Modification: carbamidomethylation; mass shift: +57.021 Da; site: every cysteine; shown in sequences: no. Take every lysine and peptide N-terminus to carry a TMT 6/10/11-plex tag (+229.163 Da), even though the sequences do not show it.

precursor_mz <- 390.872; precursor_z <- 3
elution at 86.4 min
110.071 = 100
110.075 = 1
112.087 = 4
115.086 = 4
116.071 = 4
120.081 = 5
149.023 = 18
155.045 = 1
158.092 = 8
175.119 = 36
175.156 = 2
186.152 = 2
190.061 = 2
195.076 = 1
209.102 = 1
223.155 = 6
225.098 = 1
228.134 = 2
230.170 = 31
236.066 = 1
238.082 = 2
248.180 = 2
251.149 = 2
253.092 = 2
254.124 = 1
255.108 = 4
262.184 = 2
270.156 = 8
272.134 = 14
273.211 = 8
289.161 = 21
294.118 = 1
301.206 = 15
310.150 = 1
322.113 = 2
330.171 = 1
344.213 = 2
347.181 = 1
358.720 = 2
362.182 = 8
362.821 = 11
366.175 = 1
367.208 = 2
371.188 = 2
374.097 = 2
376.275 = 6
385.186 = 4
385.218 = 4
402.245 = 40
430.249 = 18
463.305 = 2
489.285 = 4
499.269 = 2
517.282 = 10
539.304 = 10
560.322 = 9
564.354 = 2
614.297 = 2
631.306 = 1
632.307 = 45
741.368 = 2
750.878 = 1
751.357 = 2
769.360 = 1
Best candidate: AESDHLNR
P(correct): 99%
Also possible: none
Mods: only the fixed ones | Elemental formula: C45[13C]4H80N15[15N]O17 | Share of listed intensity explained: 81% | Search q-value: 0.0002
Explained peaks:
110.071 = 100 = imm(H)
110.075 = 1 = ?
112.087 = 4 = imm(R-NH3)
115.086 = 4 = ?
116.071 = 4 = ?
120.081 = 5 = ?
149.023 = 18 = ?
155.045 = 1 = ?
158.092 = 8 = y1-NH3
175.119 = 36 = y1
175.156 = 2 = ?
186.152 = 2 = ?
190.061 = 2 = ?
195.076 = 1 = ?
209.102 = 1 = ?
223.155 = 6 = internal HL-CO
225.098 = 1 = internal DH-CO
228.134 = 2 = internal LN
230.170 = 31 = whole tag
236.066 = 1 = ?
238.082 = 2 = ?
248.180 = 2 = ?
251.149 = 2 = internal HL
253.092 = 2 = internal DH
254.124 = 1 = ?
255.108 = 4 = ?
262.184 = 2 = ?
270.156 = 8 = y4++
272.134 = 14 = y2-NH3
273.211 = 8 = a1
289.161 = 21 = y2
294.118 = 1 = ?
301.206 = 15 = b1
310.150 = 1 = ?
322.113 = 2 = ?
330.171 = 1 = ?
344.213 = 2 = ?
347.181 = 1 = ?
358.720 = 2 = ?
362.182 = 8 = y6-H2O++
362.821 = 11 = ?
366.175 = 1 = internal DHL
367.208 = 2 = ?
371.188 = 2 = y6++
374.097 = 2 = ?
376.275 = 6 = ?
385.186 = 4 = b5++
385.218 = 4 = y3-NH3
402.245 = 40 = y3
430.249 = 18 = b2
463.305 = 2 = ?
489.285 = 4 = a3
499.269 = 2 = b3-H2O
517.282 = 10 = b3
539.304 = 10 = y4
560.322 = 9 = ?
564.354 = 2 = ?
614.297 = 2 = b4-H2O
631.306 = 1 = ?
632.307 = 45 = b4
741.368 = 2 = y6
750.878 = 1 = ?
751.357 = 2 = b5-H2O
769.360 = 1 = b5

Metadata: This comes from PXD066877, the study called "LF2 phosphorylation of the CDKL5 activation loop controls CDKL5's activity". Source species: Chlamydomonas reinhardtii. Sample conditions: method: TMT 6-plex, Q Exactive Plus. Proteolytic enzyme: trypsin. Acquired with HCD fragmentation.